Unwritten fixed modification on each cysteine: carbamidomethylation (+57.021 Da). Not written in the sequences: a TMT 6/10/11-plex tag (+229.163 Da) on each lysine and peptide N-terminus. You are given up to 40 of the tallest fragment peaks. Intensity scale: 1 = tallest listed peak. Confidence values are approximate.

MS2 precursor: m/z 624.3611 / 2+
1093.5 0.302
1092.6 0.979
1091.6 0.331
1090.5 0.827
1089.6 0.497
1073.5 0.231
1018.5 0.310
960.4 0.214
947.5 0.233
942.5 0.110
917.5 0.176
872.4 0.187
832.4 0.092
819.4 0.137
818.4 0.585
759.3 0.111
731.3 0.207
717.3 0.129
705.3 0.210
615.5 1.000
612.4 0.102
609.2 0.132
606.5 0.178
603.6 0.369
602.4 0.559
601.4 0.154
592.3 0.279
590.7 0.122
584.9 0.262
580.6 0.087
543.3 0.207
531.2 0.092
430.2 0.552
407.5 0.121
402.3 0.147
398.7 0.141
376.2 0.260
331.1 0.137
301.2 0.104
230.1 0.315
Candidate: AEISTTQLR (secure)
Monoisotopic mass: 1246.7084 Da | Backbone bonds with an ion: 7 of 8 | Taxon: Mus musculus | Neutral mass: 1246.708 Da | Order taken from the database: S4-T5
Identified fragments: 301.2: b1, 402.3: a2, 430.2: b2, 543.3: b3, 612.4: b4-H2O, 615.5: precursor-H2O^2+, 705.3: y6, 731.3: b5, 818.4: y7, 819.4: y7 isotope, 832.4: b6, 942.5: b7-H2O, 947.5: y8, 960.4: b7, 1073.5: b8

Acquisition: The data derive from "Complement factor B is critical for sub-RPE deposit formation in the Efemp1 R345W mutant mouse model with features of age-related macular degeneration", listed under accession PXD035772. Source species: Mus musculus. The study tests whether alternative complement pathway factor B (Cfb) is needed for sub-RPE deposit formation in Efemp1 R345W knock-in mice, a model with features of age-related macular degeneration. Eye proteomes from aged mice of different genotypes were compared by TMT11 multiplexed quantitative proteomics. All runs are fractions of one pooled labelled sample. Digest: trypsin. Instrument: Orbitrap Fusion Lumos, CID. The fragment scans are low resolution (about ±0.5 m/z).